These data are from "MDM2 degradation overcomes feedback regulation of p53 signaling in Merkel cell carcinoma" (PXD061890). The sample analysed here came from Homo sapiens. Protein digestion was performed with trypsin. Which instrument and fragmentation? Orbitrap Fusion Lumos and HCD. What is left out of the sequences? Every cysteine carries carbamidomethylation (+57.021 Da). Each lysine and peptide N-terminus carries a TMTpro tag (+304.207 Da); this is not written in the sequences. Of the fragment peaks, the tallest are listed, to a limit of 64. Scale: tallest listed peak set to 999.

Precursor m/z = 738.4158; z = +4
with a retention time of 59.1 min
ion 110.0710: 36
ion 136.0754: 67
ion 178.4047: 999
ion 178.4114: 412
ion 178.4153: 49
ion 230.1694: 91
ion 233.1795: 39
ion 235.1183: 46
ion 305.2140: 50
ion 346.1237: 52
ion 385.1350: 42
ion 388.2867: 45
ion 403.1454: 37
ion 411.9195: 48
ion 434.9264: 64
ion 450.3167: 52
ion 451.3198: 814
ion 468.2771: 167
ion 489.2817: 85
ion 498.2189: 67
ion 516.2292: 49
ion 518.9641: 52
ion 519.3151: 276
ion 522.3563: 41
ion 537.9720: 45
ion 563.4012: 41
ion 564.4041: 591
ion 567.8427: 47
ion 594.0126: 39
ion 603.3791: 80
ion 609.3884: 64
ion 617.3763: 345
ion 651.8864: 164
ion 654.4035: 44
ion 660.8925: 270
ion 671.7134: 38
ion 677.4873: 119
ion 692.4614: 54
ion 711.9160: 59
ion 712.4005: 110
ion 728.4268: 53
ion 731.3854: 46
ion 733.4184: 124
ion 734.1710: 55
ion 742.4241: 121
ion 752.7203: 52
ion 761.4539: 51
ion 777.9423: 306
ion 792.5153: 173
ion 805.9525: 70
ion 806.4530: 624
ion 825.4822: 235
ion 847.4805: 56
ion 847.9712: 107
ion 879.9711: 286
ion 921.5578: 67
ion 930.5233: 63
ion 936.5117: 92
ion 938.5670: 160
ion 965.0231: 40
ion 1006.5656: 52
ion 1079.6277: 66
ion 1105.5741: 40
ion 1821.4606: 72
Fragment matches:
  451.3198 y1
  806.4530 b10^2
  564.4041 y2
  617.3763 b6^2
  777.9423 b9^2
  879.9711 b11^2
  519.3151 b4^2
  660.8925 b7^2
  792.5153 y4
  651.8864 b7-H2O^2
  733.4184 b8-H2O^2
  742.4241 b8^2
  677.4873 y3
  936.5117 b12^2
  136.0754 imm. Y
  921.5578 y5
  1079.6277 y7
  346.1237 internal TED
  305.2140 cleaved tag
  567.8427 b5^2
  965.0231 b13^2
  403.1454 internal GTED
Best hit: KGENPVSYAGM[Oxidation]LGTEDLLK (prob. 0.99)
Modifications: oxidation on M11
Elemental formula: C112[13C]21H219N25[15N]6O40S
Calculated monoisotopic mass: 2949.6303 Da
Mass error: +1.3 ppm
Bonds covered: 15 of 18
Source protein: Thioredoxin domain-containing protein 16 (TXNDC16, Q9P2K2)
Protein's organism: Homo sapiens
Precursor neutral mass: 2949.634 Da